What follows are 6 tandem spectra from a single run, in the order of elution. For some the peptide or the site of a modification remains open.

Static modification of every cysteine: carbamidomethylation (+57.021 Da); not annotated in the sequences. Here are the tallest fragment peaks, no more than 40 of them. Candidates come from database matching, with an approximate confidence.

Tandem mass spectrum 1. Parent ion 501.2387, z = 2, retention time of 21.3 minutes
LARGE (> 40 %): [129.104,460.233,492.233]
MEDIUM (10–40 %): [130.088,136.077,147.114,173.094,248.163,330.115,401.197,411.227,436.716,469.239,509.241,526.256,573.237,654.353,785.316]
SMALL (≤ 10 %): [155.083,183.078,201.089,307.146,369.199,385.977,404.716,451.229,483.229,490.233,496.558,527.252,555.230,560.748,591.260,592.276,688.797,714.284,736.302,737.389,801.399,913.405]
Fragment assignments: 492.23 -> prec-H2O^2+, 129.10 -> y(1)-H2O, 147.11 -> y(1), 411.23 -> y(3), 469.24 -> prec-CH4SO^2+, 130.09 -> y(1)-NH3, 526.26 -> y(4), 654.35 -> y(5), 573.24 -> b(5)-H2O, 136.08 -> imm Y, 436.72 -> y(7)^2+, 248.16 -> y(2), 330.12 -> b(3)-H2O, 401.20 -> y(6)^2+, 173.09 -> a(2), 369.20 -> y(6)-CH4SO^2+, 527.25 -> b(5)-CH4SO, 737.39 -> y(6)-CH4SO, 736.30 -> b(6)-H2O, 201.09 -> b(2), 404.72 -> y(7)-CH4SO^2+, 183.08 -> b(2)-H2O
Putative peptide: EAM(+15.99)KDYTK (0.99)
Calculated monoisotopic mass: 1000.4535 Da; Error: +9.3 ppm; From protein: Stress-induced-phosphoprotein 1 (STIP1, P31948)

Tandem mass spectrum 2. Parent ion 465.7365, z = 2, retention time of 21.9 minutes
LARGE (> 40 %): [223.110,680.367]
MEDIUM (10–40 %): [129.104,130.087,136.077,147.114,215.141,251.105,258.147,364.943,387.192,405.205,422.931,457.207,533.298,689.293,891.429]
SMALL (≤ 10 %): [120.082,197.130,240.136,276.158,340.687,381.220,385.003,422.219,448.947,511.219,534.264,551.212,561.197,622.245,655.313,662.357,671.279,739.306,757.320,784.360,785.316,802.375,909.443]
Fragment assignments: 223.11 -> a(2), 680.37 -> y(5), 129.10 -> y(1)-H2O, 533.30 -> y(4), 251.11 -> b(2), 147.11 -> y(1), 136.08 -> imm Y, 405.21 -> y(3), 387.19 -> y(3)-H2O, 130.09 -> y(1)-NH3, 258.15 -> y(2)-H2O, 422.22 -> y(6)^2+, 120.08 -> imm F, 276.16 -> y(2), 662.36 -> y(5)-H2O, 655.31 -> b(5), 340.69 -> y(5)^2+, 534.26 -> FKEE internal, 784.36 -> b(6)
Putative peptide: SYFKEEK (0.99)
Calculated monoisotopic mass: 929.4494 Da; Error: +9.7 ppm; From protein: Stress-induced-phosphoprotein 1 (STIP1, P31948)

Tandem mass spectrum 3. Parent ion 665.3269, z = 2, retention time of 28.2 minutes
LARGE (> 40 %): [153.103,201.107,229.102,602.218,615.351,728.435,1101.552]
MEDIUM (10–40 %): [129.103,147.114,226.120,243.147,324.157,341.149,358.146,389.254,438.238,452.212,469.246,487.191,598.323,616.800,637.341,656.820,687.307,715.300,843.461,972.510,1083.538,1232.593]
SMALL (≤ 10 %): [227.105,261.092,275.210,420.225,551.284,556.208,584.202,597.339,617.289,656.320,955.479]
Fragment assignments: 201.11 -> a(2), 615.35 -> y(5), 1101.55 -> y(9), 229.10 -> b(2), 728.44 -> y(6), 602.22 -> b(5), 358.15 -> b(3), 1232.59 -> y(10), 972.51 -> y(8), 469.25 -> PENK internal, 843.46 -> y(7), 487.19 -> b(4), 129.10 -> y(1)-H2O, 389.25 -> y(3), 616.80 -> y(10)^2+, 715.30 -> b(6), 1083.54 -> y(9)-H2O, 656.82 -> prec-NH3^2+, 243.15 -> NK internal, 341.15 -> PEN internal, 687.31 -> a(6), 147.11 -> y(1), 598.32 -> y(5)-NH3, 261.09 -> ME internal, 656.32 -> prec-H2O^2+, 584.20 -> b(5)-H2O, 275.21 -> y(2), 227.11 -> PE internal, 551.28 -> y(9)^2+, 597.34 -> y(5)-H2O, 955.48 -> y(8)-NH3
Putative peptide: PMEEDLPENKK (0.99)
Calculated monoisotopic mass: 1328.6282 Da; Error: +8.3 ppm; From protein: Stress-induced-phosphoprotein 1 (STIP1, P31948)

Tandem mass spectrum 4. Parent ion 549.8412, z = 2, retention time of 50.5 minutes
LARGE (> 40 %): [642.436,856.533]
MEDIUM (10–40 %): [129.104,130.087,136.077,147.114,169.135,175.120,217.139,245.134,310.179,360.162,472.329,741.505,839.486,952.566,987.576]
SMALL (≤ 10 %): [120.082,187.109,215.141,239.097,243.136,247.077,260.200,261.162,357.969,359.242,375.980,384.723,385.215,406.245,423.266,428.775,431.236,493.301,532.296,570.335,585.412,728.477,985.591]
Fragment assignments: 856.53 -> y(7), 741.51 -> y(6), 472.33 -> y(4), 175.12 -> y(1), 215.14 -> a(2), 359.24 -> y(3), 585.41 -> y(5), 428.78 -> y(7)^2+, 243.14 -> b(2)
Putative peptide: ELDRLLLAR (0.75) / something else (0.25)

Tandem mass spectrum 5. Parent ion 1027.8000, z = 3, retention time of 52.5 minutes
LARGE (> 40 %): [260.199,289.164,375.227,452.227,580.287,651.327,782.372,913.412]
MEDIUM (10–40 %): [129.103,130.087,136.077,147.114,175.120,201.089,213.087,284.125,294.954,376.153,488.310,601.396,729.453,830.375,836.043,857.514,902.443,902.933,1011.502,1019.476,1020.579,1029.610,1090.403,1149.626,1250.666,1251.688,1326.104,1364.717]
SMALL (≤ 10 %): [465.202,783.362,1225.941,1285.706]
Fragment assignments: 651.33 -> y(5), 580.29 -> y(4), 452.23 -> y(3), 913.41 -> y(7), 782.37 -> y(6), 289.16 -> y(2), 175.12 -> y(1), 136.08 -> imm Y
Putative peptide: KALDLDSSCKEAADGYQRCMMAQYNR (0.90)
Calculated monoisotopic mass: 3080.3572 Da; Error: +6.8 ppm; From protein: Stress-induced-phosphoprotein 1 (STIP1, P31948)

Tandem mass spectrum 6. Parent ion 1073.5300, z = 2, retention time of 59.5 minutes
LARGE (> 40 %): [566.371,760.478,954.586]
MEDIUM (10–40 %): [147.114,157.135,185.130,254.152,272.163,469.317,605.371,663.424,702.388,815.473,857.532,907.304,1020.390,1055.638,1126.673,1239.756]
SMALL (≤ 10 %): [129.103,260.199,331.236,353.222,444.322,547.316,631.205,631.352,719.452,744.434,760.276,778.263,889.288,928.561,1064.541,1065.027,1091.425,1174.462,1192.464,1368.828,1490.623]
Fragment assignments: 760.48 -> y(7), 954.59 -> y(9), 566.37 -> y(5), 1126.67 -> y(11), 663.42 -> y(6), 1055.64 -> y(10), 857.53 -> y(8), 469.32 -> y(4), 1239.76 -> y(12), 907.30 -> b(8), 1020.39 -> b(9), 157.14 -> IA-CO internal, 185.13 -> IA internal, 147.11 -> y(1), 1174.46 -> b(11)-H2O, 1065.03 -> prec-NH3^2+, 889.29 -> b(8)-H2O, 1091.43 -> b(10), 129.10 -> y(1)-H2O, 778.26 -> b(7), 631.21 -> b(6)-H2O
Putative peptide: GSMDEEEEIATPPPPPPPKK (0.99)
Calculated monoisotopic mass: 2145.0300 Da; Error: +7.2 ppm; From protein: Stress-induced-phosphoprotein 1 (STIP1, P31948)

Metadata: Sample source (organism): Homo sapiens. The peptide ions were fragmented by HCD.